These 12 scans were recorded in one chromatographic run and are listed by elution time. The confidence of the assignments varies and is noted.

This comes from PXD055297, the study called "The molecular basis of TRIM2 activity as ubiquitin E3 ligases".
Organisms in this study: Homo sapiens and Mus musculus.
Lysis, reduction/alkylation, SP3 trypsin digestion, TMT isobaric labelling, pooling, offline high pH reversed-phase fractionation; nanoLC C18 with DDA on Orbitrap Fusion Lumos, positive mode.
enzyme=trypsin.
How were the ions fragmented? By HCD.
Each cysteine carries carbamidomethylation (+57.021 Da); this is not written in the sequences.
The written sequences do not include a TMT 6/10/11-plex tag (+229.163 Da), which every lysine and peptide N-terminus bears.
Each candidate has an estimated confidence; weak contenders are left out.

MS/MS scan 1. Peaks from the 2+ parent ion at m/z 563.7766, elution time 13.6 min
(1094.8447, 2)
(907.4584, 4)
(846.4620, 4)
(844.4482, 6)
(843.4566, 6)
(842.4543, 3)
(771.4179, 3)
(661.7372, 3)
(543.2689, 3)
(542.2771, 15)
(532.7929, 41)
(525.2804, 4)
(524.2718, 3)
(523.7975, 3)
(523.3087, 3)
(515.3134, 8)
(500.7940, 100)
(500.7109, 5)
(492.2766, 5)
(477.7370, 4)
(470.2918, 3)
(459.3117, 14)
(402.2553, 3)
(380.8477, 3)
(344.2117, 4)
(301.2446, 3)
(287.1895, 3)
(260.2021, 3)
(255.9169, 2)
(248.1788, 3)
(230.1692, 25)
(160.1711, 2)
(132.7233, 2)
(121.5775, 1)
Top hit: unidentified
Neutral mass: 1125.539 Da

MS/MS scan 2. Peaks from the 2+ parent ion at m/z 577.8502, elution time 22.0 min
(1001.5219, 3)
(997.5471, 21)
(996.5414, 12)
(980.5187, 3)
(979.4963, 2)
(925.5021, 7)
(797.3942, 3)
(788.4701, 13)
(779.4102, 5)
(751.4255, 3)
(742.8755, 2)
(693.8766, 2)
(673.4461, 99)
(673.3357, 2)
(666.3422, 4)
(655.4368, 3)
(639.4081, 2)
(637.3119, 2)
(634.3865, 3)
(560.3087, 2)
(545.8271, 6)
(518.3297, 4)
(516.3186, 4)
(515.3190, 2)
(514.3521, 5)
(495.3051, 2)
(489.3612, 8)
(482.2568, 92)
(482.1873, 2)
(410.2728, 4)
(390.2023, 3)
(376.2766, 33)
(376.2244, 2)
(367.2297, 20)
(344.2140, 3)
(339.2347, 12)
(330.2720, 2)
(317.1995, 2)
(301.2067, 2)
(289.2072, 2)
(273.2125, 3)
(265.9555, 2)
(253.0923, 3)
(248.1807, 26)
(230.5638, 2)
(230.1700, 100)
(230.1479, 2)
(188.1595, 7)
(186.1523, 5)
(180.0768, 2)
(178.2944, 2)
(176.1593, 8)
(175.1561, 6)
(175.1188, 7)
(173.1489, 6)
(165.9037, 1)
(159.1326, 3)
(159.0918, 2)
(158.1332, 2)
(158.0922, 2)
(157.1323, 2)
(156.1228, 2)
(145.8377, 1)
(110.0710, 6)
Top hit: unknown
Neutral mass: 1153.686 Da

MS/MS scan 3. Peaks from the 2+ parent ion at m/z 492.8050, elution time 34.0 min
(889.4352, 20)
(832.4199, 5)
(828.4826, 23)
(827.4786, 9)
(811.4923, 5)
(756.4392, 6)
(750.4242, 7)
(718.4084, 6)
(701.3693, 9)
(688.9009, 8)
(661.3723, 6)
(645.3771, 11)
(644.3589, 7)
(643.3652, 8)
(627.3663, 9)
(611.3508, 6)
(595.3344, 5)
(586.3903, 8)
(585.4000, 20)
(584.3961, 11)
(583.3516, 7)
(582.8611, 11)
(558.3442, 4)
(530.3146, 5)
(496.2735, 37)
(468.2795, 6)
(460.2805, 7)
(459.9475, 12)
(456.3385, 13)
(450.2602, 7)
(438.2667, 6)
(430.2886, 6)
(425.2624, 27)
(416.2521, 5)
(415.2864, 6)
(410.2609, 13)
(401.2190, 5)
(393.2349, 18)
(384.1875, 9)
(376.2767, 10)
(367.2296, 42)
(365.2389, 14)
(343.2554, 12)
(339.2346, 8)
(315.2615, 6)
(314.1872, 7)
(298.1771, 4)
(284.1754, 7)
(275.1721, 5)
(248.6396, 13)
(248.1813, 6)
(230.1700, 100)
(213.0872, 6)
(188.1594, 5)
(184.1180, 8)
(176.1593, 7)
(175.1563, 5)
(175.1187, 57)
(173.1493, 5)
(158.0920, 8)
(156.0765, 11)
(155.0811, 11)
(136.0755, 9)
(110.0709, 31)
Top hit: no reliable match
Neutral mass: 983.595 Da

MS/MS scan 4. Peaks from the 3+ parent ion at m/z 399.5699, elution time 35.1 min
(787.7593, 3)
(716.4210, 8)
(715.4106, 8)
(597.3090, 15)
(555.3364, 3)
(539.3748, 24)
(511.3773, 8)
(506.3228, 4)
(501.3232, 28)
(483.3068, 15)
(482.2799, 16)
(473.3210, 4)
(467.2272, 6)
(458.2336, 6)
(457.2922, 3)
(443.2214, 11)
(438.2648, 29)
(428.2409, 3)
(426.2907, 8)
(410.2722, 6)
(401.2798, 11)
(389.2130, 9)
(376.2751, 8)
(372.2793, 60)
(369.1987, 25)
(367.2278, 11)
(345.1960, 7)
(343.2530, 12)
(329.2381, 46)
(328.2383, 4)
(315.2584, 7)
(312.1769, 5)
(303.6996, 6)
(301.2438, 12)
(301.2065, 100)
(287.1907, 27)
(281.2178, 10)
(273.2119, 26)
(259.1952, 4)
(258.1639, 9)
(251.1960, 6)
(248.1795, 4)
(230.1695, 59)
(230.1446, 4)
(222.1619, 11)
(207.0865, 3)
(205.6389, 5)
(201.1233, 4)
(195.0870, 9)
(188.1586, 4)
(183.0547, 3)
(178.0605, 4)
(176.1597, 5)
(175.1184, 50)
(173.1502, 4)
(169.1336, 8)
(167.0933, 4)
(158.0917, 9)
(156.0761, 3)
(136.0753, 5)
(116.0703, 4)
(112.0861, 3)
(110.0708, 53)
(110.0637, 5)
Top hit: AVTVDLGHR - 90%
Molecular formula: C49[13C]4H90N15[15N]O15
Theoretical neutral mass: 1195.6876 Da
Neutral mass: 1195.688 Da
Interpreted peaks:
mz,ion
110.0708,Imm-H
112.0861,Imm-R-NH3
158.0917,y1-NH3
167.0933,int. GH-CO
175.1184,y1
195.0870,int. GH
201.1233,int. VT
230.1695,whole tag
273.2119,a1
301.2065,b1
312.1769,y2
369.1987,y3
372.2793,a2
482.2799,y4
483.3068,b3-H2O
501.3232,b3
597.3090,y5
715.4106,b5

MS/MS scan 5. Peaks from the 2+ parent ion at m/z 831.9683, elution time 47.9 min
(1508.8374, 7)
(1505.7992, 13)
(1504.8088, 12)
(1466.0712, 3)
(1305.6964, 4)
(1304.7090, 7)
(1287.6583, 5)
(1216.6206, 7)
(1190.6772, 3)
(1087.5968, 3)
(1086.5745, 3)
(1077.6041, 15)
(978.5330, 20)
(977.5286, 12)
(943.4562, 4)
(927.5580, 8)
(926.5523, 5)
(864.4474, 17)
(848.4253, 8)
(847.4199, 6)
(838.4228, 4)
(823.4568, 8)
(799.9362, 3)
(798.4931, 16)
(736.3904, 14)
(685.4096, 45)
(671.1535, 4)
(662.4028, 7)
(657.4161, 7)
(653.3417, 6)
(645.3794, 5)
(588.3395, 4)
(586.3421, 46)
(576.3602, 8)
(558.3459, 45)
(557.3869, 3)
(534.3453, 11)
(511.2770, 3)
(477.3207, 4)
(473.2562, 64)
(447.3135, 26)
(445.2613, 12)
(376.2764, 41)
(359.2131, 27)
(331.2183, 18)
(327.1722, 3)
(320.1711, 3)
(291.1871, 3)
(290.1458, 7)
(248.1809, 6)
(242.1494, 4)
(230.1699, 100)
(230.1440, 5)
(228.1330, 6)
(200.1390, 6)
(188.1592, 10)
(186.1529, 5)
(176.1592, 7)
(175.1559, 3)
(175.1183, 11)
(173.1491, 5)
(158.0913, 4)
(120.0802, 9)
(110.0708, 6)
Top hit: unknown
Neutral mass: 1661.922 Da
Several fragments fit a peptide of similar m/z: ENIVIQCEAK (2+, m/z 831.47): y1 376.2764, y2 447.3135, b2 473.2562, b3 586.3421, b4 685.4096, y4 736.3904, b5 798.4931, y5 864.4474, b6 926.5523, y6 977.5286, b7 1086.5745

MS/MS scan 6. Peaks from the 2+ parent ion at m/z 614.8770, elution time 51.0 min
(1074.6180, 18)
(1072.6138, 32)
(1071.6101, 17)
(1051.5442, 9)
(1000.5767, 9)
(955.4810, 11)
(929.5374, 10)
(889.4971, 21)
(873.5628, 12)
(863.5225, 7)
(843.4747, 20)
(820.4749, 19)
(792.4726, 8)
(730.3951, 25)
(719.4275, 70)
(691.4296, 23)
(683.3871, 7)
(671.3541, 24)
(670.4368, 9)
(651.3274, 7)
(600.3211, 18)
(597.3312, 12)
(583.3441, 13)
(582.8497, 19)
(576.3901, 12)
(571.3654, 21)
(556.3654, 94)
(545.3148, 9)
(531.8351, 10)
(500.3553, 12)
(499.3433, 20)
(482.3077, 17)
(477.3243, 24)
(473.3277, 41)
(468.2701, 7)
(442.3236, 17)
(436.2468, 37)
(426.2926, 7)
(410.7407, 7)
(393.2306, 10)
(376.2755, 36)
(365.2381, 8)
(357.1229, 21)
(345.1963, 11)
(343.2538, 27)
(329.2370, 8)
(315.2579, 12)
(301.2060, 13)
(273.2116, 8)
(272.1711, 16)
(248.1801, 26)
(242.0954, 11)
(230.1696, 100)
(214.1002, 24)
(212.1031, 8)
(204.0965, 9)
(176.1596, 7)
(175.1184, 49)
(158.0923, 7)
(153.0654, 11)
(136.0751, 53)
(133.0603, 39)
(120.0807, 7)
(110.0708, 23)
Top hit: no reliable match
Neutral mass: 1227.739 Da

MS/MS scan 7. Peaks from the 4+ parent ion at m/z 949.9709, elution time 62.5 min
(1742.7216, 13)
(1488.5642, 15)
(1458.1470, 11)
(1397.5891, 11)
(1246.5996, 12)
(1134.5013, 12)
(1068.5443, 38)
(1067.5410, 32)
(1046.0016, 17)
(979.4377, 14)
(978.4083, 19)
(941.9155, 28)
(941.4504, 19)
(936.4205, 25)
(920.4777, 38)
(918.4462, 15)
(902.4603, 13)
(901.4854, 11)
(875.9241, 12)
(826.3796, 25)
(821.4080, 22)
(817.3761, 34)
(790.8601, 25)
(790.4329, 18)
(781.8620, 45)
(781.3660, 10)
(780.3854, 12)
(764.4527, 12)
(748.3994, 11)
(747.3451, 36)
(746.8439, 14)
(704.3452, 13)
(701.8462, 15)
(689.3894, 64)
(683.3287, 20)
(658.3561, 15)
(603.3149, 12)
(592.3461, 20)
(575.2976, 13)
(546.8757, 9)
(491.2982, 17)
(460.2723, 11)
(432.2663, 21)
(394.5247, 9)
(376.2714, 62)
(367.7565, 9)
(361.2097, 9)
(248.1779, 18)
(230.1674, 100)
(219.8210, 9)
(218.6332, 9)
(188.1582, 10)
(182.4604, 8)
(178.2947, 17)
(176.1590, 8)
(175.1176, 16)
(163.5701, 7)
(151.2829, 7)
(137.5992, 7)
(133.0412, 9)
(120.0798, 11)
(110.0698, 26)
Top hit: MVDENCVGFDHTVKPVSDM(+15.99)ELETPTDK - 90%
Molecular formula: C154[13C]12H265N36[15N]3O55S3
Theoretical neutral mass: 3795.8614 Da
Neutral mass: 3795.854 Da
Interpreted peaks:
mz,ion
110.0698,Imm-H
120.0798,Imm-F
133.0412,Imm-C(cam)
230.1674,whole tag
361.2097,b1
376.2714,y1
460.2723,b2
491.2982,y2
575.2976,b3
592.3461,y3
689.3894,y4
704.3452,b4
746.8439,y11-H2O²⁺
747.3451,y11-NH3²⁺
790.4329,y5
901.4854,y6-H2O
902.4603,y6-NH3
978.4083,b6
1046.0016,b14²⁺
1134.5013,b8

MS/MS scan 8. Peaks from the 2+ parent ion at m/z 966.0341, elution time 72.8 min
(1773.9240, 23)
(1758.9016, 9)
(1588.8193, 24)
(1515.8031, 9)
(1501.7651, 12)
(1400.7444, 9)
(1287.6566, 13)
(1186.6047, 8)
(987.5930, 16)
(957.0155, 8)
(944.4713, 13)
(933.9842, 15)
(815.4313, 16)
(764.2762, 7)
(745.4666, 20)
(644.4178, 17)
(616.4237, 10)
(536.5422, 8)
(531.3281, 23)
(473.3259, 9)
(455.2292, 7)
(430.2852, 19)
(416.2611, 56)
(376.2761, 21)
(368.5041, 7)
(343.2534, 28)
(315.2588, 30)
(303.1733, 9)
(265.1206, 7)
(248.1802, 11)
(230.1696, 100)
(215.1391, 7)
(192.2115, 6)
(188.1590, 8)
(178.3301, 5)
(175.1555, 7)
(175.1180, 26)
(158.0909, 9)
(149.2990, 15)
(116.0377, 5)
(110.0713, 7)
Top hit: unidentified
Neutral mass: 1930.054 Da

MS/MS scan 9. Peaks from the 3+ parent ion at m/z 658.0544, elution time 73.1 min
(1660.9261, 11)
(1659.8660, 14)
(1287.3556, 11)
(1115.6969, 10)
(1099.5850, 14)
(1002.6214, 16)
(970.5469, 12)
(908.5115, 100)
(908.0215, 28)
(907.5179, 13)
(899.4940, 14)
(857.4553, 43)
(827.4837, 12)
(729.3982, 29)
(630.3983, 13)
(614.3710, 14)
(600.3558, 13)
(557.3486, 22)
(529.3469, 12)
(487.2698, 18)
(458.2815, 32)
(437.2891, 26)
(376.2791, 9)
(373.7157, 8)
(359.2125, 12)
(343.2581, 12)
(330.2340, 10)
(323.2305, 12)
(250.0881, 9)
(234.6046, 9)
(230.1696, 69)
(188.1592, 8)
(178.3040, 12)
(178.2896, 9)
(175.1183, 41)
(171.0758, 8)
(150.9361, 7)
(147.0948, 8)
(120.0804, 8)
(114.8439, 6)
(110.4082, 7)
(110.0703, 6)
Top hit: QELEQIEVELKR - 95%
Molecular formula: C81[13C]8H152N20[15N]2O27
Theoretical neutral mass: 1971.1406 Da
Neutral mass: 1971.141 Da
Interpreted peaks:
mz,ion
175.1183,y1
230.1696,whole tag
323.2305,y3²⁺
330.2340,a1
437.2891,y5²⁺
487.2698,b2
600.3558,b3
729.3982,b4
857.4553,b5
970.5469,b6
1002.6214,y6
1099.5850,b7
1115.6969,y7

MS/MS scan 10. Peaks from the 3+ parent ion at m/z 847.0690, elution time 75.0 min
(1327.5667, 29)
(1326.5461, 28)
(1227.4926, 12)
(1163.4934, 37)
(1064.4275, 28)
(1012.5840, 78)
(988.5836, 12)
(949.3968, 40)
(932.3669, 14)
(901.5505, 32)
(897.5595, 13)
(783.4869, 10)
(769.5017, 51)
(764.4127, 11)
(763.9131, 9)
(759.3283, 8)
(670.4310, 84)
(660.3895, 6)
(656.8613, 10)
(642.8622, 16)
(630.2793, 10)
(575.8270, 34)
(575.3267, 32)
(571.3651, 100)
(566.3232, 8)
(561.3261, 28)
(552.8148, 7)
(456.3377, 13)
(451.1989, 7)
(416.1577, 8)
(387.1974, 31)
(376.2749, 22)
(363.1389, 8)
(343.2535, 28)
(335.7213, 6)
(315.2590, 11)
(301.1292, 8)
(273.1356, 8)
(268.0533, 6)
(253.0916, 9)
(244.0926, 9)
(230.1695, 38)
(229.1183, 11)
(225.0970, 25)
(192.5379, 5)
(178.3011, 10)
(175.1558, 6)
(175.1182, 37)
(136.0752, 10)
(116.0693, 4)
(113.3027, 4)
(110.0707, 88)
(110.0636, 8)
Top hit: not identified
Neutral mass: 2538.185 Da

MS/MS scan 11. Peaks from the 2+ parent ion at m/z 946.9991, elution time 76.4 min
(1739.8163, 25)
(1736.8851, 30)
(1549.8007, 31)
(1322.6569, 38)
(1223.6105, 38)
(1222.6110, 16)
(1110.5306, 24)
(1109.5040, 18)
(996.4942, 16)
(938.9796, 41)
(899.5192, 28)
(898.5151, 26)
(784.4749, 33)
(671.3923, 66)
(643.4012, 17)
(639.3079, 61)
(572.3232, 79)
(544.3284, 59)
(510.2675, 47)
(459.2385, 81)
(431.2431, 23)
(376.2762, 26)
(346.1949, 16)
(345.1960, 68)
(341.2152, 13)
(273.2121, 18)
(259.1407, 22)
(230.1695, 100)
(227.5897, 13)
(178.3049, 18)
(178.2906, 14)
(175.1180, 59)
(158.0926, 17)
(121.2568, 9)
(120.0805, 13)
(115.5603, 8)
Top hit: unknown
Neutral mass: 1891.984 Da

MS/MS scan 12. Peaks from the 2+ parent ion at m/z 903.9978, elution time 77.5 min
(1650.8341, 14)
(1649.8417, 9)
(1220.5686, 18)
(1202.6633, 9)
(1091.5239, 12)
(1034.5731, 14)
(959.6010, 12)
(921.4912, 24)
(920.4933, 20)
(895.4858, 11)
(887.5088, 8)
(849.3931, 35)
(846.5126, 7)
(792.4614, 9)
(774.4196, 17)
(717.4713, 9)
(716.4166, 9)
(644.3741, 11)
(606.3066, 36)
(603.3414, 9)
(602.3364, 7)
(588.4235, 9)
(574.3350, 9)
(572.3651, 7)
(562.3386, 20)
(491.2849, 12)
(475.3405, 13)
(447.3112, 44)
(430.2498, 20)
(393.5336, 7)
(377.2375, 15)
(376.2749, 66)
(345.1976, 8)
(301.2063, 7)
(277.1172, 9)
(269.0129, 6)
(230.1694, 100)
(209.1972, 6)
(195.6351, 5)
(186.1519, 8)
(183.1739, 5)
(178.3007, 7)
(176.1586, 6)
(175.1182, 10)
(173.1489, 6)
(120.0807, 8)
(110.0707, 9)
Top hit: unassigned
Neutral mass: 1805.981 Da